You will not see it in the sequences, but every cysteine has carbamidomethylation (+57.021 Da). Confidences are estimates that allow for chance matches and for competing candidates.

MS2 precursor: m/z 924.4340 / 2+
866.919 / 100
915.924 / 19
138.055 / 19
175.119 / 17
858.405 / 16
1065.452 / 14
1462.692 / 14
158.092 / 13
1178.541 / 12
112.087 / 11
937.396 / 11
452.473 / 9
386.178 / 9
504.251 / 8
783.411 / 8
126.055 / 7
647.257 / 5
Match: DNRGNLLQCICTGNGR
Chance of being right: 90%
Next best: none in contention
Elemental formula: C71H122N28O26S2
Theoretical neutral mass: 1846.8526 Da
Share of listed intensity explained: 88%
Bonds covered: 7 of 15
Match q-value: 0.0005
Peak identities:
- y1, 175.119
- y5, 504.251
- y8, 937.396
- y9, 1065.452
- y10, 1178.541
- y13, 1462.692
- y15 2+, 866.919
- b3, 386.178
- b7, 783.411
- y1-NH3, 158.092
- y6-NH3, 647.257
- y15-NH3 2+, 858.405
- prec-NH3 2+, 915.924
- immonium R-NH3, 112.087

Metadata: Source organism: Equus caballus. Proteins were subjected to digestion with trypsin. Instrument of acquisition: Q Exactive.